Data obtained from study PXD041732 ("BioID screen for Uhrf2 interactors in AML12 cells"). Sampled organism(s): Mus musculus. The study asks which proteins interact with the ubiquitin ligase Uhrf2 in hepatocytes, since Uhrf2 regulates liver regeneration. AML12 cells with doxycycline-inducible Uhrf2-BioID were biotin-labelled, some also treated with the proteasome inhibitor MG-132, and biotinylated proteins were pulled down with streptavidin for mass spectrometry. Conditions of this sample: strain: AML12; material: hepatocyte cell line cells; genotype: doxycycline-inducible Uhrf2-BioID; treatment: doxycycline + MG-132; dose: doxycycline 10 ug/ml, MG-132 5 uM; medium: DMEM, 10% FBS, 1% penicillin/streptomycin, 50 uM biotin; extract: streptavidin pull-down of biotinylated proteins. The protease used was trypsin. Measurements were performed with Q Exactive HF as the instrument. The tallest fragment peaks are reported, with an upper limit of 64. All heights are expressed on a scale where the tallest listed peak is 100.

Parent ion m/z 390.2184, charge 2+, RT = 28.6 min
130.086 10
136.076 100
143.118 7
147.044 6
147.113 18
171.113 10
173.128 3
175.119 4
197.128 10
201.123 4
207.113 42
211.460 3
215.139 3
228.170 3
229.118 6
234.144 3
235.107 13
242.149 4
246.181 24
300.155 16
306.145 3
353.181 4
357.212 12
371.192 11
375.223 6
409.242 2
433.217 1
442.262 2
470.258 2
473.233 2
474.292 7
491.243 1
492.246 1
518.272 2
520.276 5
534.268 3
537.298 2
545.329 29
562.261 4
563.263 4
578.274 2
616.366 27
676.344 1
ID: YAAVEVK
Confidence: high, 99%
Modifications: none | Molecular formula: C36H58N8O11 | Backbone bonds with an ion: 6 of 6 | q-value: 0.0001 | Residues the ladder does not order: none
Fragment assignments:
136.076	immonium Y
207.113	a2+
545.329	y5+
616.366	y6+
246.181	y2+
147.113	y1+
300.155	internal AVE
235.107	b2+
357.212	y3-H2O+
371.192	internal AAVE
171.113	internal AV
130.086	y1-NH3+
474.292	y4+
143.118	internal AV-CO
375.223	y3+
229.118	internal VE
242.149	internal AAV
201.123	internal VE-CO
228.170	y2-H2O+
306.145	b3+